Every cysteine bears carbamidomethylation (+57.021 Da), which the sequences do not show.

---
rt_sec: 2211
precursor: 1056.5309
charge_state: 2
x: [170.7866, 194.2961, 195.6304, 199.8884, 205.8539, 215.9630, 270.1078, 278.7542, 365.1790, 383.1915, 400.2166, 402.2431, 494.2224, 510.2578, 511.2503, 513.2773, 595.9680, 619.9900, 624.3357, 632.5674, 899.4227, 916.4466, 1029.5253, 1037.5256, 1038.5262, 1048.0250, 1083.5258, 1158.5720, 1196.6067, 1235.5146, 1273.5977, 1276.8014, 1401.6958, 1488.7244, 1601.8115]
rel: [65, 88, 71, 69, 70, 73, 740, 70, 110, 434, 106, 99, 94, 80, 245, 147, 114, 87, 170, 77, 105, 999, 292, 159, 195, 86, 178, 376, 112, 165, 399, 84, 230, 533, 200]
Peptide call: (+26)-ENLQLSKDEIPNSESINR [strong]
PTMs: an acetaldehyde adduct on the N-terminus; Precursor mass error: -1.1 ppm; Share of listed intensity explained: 76%; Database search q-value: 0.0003; Organism: Flavobacterium johnsoniae; Precursor neutral mass: 2111.047 Da
Fragment annotation: {"y3": 402.24, "y8": 916.45, "y9": 1029.53, "y10": 1158.57, "y11": 1273.60, "y12": 1401.70, "y13": 1488.72, "y14": 1601.81, "b2": 270.11, "b3": 383.19, "b4": 511.25, "b5": 624.34, "b9": 1083.53, "b10": 1196.61, "y8-NH3": 899.42, "b3-H2O": 365.18, "b4-NH3": 494.22, "precursor-NH3 2+": 1048.03}

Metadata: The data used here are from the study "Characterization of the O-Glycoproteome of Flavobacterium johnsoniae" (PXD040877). Material from Flavobacterium johnsoniae UW101 was analysed. Sample conditions: strain: UW101; extract: SDS-PAGE gel bands, trypsin digest. Digestion protease: trypsin. Instrument used: Orbitrap Fusion Lumos.